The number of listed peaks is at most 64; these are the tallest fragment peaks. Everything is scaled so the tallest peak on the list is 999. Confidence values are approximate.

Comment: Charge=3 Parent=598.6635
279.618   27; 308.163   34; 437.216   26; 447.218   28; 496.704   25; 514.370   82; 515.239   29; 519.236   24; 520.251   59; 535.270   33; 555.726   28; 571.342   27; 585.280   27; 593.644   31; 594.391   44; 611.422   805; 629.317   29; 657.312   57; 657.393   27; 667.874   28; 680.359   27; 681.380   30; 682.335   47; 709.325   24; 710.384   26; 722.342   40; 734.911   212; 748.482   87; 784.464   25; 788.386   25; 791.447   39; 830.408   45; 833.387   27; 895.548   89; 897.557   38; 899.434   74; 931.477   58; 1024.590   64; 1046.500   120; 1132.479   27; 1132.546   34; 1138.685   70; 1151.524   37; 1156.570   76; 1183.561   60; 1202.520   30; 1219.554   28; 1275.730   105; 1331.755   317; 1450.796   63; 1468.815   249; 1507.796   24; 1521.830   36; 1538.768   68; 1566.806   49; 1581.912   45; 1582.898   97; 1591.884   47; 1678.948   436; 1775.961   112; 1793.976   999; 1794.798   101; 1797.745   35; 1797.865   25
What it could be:
1. DPIHGHIEFHPLLIR, firm, 99%
Chemical formula: C84H128N24O20 | Mass error: -2.8 ppm | Intensity explained: 69% | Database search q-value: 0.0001 | Species: Mus musculus | Precursor neutral mass: 1792.969 Da | Cleavage: one end was not made by the enzyme
Peaks accounted for:
279.618   27 <?>; 308.163   34 <b3-H2O+>; 437.216   26 <internal GHIE>; 447.218   28 <?>; 496.704   25 <?>; 514.370   82 <y4+>; 515.239   29 <?>; 519.236   24 <?>; 520.251   59 <b5+>; 535.270   33 <?>; 555.726   28 <?>; 571.342   27 <?>; 585.280   27 <?>; 593.644   31 <?>; 594.391   44 <y5-NH3+>; 611.422   805 <y5+>; 629.317   29 <a6+>; 657.312   57 <b6+>; 657.393   27 <?>; 667.874   28 <?>; 680.359   27 <?>; 681.380   30 <?>; 682.335   47 <?>; 709.325   24 <?>; 710.384   26 <?>; 722.342   40 <?>; 734.911   212 <y12++>; 748.482   87 <y6+>; 784.464   25 <?>; 788.386   25 <?>; 791.447   39 <y13++>; 830.408   45 <?>; 833.387   27 <?>; 895.548   89 <y7+>; 897.557   38 <?>; 899.434   74 <b8+>; 931.477   58 <?>; 1024.590   64 <y8+>; 1046.500   120 <b9+>; 1132.479   27 <?>; 1132.546   34 <?>; 1138.685   70 <?>; 1151.524   37 <?>; 1156.570   76 <?>; 1183.561   60 <b10+>; 1202.520   30 <?>; 1219.554   28 <?>; 1275.730   105 <?>; 1331.755   317 <y11+>; 1450.796   63 <y12-H2O+>; 1468.815   249 <y12+>; 1507.796   24 <?>; 1521.830   36 <?>; 1538.768   68 <?>; 1566.806   49 <?>; 1581.912   45 <?>; 1582.898   97 <?>; 1591.884   47 <?>; 1678.948   436 <y14+>; 1775.961   112 <?>; 1793.976   999 <p+>; 1794.798   101 <?>; 1797.745   35 <?>; 1797.865   25 <?>

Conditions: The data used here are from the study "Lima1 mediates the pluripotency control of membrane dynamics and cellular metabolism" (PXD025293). Derived from Mus musculus. Conditions of this sample: treatment: proximity-dependent biotinylation of Lima1 interactors; extract: anti-biotin antibody enrichment of biotinylated peptides. The protease here was trypsin. The instrument was timsTOF Pro. Fragment peaks have been charge-reduced to 1+ wherever their charge could be determined.